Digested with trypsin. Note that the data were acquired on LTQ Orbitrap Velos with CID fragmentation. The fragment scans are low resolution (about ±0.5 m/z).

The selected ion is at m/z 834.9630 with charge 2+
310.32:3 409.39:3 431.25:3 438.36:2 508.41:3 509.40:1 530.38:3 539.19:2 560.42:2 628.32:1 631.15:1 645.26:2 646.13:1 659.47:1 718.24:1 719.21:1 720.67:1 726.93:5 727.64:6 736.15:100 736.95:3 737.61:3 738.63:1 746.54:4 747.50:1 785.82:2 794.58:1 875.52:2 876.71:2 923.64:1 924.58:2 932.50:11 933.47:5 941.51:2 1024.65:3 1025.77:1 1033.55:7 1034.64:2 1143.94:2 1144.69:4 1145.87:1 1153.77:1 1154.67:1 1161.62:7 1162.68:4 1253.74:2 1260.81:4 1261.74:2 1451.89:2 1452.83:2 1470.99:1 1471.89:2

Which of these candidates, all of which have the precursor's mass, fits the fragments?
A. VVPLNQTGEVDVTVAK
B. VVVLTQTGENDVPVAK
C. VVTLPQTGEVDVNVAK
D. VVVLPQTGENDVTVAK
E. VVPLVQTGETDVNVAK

E
The b and y ions that match come to 8 for A, 5 for B, 8 for C, 14 for D and 21 for E.

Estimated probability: 99%
Ion assignments: 409.39 is b4, 431.25 is y4, 438.36 is y8^2, 508.41 is b5, 530.38 is y5, 726.93 is y14-H2O^2, 736.15 is y14^2, 737.61 is b7, 738.63 is b7 M+1, 746.54 is y7, 747.50 is y7 M+1, 794.58 is b8, 875.52 is y8, 932.50 is y9, 933.47 is y9 M+1, 1024.65 is b10, 1025.77 is b10 M+1, 1033.55 is y10, 1034.64 is y10 M+1, 1144.69 is y11-NH3, 1145.87 is y11-NH3 M+1, 1161.62 is y11, 1162.68 is y11 M+1, 1260.81 is y12, 1261.74 is y12 M+1, 1451.89 is b14